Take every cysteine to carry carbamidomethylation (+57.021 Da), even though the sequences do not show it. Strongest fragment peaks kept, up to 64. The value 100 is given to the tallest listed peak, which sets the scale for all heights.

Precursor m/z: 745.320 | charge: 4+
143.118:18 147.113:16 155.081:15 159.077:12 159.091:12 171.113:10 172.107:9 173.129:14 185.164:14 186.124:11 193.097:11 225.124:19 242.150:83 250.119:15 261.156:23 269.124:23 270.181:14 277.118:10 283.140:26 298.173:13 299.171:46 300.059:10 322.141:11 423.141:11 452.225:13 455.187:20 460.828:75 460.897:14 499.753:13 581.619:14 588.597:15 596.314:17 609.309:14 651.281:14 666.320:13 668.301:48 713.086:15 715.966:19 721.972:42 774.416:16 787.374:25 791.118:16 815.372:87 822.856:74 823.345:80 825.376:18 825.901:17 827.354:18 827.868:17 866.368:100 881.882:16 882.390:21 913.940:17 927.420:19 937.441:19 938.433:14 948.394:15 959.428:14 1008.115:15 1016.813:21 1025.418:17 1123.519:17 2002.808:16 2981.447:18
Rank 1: NVHTTDFPGNYSGYDDAWDQDRFEK picked at isotope +1 - toss-up; else NVHTTDFPGN(deam)YSGYDDAWDQDRFEK - toss-up
Protein: DNA-directed RNA polymerases I and III subunit RPAC1 (POLR1C, O15160) | Observed mass: 2977.251 Da (M+1 peak)
Annotated peaks for the leading candidate: y1 (147.113) | immonium W (159.091) | a2 (186.124) | int(PGN) (269.124) | b4 (452.225) | int(HTTD) (455.187) | b6-17 (651.281) | b6 (668.301) | a7 (787.374) | b7 (815.372) | y13^2+ (822.856) | y14^2+ (866.368) | y7 (937.441) | y8 (1123.519)

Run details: The sample comes from Homo sapiens. Digest: trypsin. MS2 fragmentation method: HCD.